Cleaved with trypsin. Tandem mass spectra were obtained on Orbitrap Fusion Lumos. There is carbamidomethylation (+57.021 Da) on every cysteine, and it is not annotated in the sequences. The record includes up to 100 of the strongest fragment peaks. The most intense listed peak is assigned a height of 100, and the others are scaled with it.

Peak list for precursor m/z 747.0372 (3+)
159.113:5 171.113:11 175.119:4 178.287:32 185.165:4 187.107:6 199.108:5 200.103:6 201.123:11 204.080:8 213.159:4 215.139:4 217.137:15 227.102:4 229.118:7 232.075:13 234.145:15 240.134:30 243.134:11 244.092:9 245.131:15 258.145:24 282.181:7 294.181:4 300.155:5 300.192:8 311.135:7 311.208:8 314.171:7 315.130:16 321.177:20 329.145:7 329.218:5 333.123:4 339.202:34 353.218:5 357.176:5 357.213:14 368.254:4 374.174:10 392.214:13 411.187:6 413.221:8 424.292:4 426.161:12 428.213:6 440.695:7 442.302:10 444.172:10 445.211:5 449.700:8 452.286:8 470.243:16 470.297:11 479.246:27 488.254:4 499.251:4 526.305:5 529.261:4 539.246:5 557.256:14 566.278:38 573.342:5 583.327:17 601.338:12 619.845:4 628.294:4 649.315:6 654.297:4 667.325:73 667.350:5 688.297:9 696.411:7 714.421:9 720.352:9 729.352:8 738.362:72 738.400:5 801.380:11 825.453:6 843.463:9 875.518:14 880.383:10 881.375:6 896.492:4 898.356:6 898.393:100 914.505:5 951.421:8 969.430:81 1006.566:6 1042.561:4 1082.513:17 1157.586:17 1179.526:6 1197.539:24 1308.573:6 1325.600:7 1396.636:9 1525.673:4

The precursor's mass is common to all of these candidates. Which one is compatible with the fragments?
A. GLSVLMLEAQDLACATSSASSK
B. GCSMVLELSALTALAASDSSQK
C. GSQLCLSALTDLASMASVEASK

Answer: A

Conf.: confident
Marked peaks:
234.145	y2
321.177	y3
392.214	y4
479.246	y5
566.278	y6
667.325	y7
738.362	y8
898.393	y9
449.700	y9 2+
969.430	y10
1082.513	y11
1197.539	y12
1325.600	y13
1396.636	y14
1525.673	y15
171.113	b2
258.145	b3
357.213	b4
470.297	b5
601.338	b6
714.421	b7
843.463	b8
914.505	b9
1042.561	b10
1157.586	b11
649.315	y7-H2O
720.352	y8-H2O
880.383	y9-H2O
440.695	y9-H2O 2+
951.421	y10-H2O
1179.526	y12-H2O
1308.573	y13-NH3
654.297	y13-H2O 2+
240.134	b3-H2O
339.202	b4-H2O
452.286	b5-H2O
583.327	b6-H2O
696.411	b7-H2O
825.453	b8-H2O
896.492	b9-H2O
329.218	a4
442.302	a5
573.342	a6
159.113	internal SV-CO
185.165	internal VL-CO
187.107	internal SV
200.103	internal AQ
201.123	internal LS
204.080	internal AC-CO
213.159	internal VL
215.139	internal LE-CO
217.137	internal LM-CO
229.118	internal DL
232.075	internal AC
243.134	internal LE
244.092	internal QD
245.131	internal LM
282.181	internal LSV-H2O
300.155	internal DLA
300.192	internal LSV
311.135	internal EAQ-H2O
314.171	internal LEA
315.130	internal AQD
329.145	internal EAQ
333.123	internal CAT
357.176	internal QDL
374.174	internal MLE
428.213	internal AQDL
444.172	internal EAQD
445.211	internal MLEA